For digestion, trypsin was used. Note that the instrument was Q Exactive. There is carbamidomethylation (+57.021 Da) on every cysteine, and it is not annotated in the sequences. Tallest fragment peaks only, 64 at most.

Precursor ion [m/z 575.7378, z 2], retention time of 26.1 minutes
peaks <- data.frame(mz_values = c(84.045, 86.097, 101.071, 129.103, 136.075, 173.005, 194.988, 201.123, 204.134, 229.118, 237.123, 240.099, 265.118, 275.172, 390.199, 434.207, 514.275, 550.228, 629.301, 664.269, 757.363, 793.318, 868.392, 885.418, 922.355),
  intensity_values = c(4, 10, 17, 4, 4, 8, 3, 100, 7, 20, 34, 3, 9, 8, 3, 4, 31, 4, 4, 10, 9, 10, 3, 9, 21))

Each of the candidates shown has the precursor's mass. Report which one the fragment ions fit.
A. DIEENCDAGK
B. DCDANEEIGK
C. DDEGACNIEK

Option A: DIEENCDAGK. In terms of matched b and y ions, the counts are 8 for A, 1 for B and 0 for C.

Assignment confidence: 99%
Peak assignments: 204.134 -> y2; 275.172 -> y3; 390.199 -> y4; 550.228 -> y5; 664.269 -> y6; 793.318 -> y7; 922.355 -> y8; 229.118 -> b2; 129.103 -> y1-H2O; 201.123 -> a2; 84.045 -> immonium E-H2O; 86.097 -> immonium L/I